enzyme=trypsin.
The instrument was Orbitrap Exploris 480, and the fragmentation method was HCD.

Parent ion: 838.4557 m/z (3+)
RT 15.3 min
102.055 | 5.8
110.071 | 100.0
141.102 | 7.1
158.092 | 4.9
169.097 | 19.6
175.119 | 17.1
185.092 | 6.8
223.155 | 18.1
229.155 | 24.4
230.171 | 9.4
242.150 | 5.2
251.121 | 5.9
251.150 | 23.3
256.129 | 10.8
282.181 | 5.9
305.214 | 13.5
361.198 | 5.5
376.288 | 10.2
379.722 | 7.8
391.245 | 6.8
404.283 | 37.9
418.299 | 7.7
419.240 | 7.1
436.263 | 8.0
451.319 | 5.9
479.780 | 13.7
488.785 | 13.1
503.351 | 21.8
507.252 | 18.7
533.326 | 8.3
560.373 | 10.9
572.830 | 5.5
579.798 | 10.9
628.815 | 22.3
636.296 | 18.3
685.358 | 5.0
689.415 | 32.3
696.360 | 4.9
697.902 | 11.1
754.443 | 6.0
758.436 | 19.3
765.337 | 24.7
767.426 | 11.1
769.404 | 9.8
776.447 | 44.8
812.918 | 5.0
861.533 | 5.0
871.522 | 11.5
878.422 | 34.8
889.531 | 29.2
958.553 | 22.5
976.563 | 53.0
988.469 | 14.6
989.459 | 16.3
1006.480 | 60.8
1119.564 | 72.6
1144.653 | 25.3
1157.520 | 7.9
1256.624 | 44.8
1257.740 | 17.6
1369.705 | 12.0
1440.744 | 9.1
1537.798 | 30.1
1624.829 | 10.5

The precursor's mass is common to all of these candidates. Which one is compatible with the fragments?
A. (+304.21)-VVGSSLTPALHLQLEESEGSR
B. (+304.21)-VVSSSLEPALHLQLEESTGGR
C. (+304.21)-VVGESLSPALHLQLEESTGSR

Choice C, (+304.21)-VVGESLSPALHLQLEESTGSR. The b and y ions that match come to 4 for A, 3 for B and 27 for C.

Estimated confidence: very strong, 99%
Ions assigned: 110.071 (imm. H) | 1119.564 (y10) | 1006.480 (y9) | 976.563 (b7) | 776.447 (b5) | 1256.624 (y11) | 404.283 (b1) | 878.422 (y8) | 689.415 (b4) | 1537.798 (y14) | 889.531 (b6) | 1144.653 (b9) | 765.337 (y7) | 251.150 (internal LH) | 958.553 (b7-18) | 628.815 (y11^2+) | 503.351 (b2) | 169.097 (internal PA) | 758.436 (b5-18) | 507.252 (y5) | 636.296 (y6) | 223.155 (internal LH-28) | 1257.740 (b10) | 175.119 (y1) | 989.459 (y9-17) | 988.469 (y9-18) | 305.214 (cleaved tag) | 1369.705 (y12) | 871.522 (b6-18) | 697.902 (b11^2+) | 560.373 (b3) | 256.129 (internal SPA) | 1624.829 (y15) | 376.288 (a1) | 769.404 (y14^2+) | 1440.744 (y13) | 141.102 (internal PA-28) | 419.240 (internal PALH) | 185.092 (internal SP) | 754.443 (b12^2+) | 282.181 (internal PAL) | 102.055 (imm. E) | 242.150 (internal LQ) | 861.533 (a6) | 685.358 (y12^2+) | 812.918 (y15^2+) | 158.092 (y1-17)